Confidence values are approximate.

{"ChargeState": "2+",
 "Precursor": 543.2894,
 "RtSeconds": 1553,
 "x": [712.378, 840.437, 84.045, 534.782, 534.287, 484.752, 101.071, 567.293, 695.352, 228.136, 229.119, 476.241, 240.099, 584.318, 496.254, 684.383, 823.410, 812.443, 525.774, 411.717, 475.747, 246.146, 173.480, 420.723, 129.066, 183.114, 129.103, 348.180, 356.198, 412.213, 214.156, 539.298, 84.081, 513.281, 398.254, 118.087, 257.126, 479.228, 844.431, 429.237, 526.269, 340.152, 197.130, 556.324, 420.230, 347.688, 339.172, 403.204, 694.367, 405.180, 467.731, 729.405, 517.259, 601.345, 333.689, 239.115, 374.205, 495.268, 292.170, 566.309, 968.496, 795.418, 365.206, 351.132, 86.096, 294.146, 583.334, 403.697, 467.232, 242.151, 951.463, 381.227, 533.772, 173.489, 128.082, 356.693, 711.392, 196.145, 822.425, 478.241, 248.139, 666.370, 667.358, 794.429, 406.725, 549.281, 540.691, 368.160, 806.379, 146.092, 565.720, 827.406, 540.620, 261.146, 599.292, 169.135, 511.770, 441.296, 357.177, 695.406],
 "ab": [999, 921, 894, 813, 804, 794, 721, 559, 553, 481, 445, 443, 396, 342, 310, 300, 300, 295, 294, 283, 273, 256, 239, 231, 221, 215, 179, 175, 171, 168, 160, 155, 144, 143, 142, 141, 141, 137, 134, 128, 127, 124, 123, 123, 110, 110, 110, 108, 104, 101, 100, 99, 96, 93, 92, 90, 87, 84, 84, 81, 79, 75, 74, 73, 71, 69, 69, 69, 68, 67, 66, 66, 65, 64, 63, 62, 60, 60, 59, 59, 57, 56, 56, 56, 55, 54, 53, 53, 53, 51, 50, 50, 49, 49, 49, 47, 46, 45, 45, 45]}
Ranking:
- QLRDAQQQV (0.99)
Molecular formula: C44H76N16O16; Error: +1.6 ppm; Explained intensity: 71%; Bond coverage: 7 of 8; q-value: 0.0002; Protein match: Kinesin-like protein KIFC1 (KIFC1, Q9BW19); Residues: 170-178; Order not shown by the fragments: Q1-L2
Matched peaks:
mz,ion
118.087,y1
246.146,y2
374.205,y3
844.431,y7
242.151,b2
398.254,b3
513.281,b4
584.318,b5
712.378,b6
356.693,b6++
840.437,b7
420.723,b7++
968.496,b8
484.752,b8++
228.136,y2-H2O
229.119,y2-NH3
357.177,y3-NH3
827.406,y7-NH3
381.227,b3-NH3
495.268,b4-H2O
496.254,b4-NH3
248.139,b4-H2O++
566.309,b5-H2O
567.293,b5-NH3
694.367,b6-H2O
695.352,b6-NH3
347.688,b6-H2O++
348.180,b6-NH3++
822.425,b7-H2O
823.410,b7-NH3
411.717,b7-H2O++
412.213,b7-NH3++
951.463,b8-NH3
475.747,b8-H2O++
476.241,b8-NH3++
101.071,a1
214.156,a2
556.324,a5
684.383,a6
812.443,a7
534.287,prec-H2O++
534.782,prec-NH3++
257.126,int(QQ)
84.045,immonium Q-NH3
86.096,immonium L/I

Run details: Sample origin: Homo sapiens. Sample conditions: run type: fraction series; strain: SK-N-MC expressing HLA-A*02:01; material: cells; health: Ewing sarcoma; treatment: interferon gamma; dose: 100 IU/mL; time: 24 h; extract: HLA class I peptides (bb7.2 immunoprecipitation); fraction: 9. Protease digestion: not performed. Tandem mass spectra were obtained on Orbitrap Fusion by means of HCD fragmentation.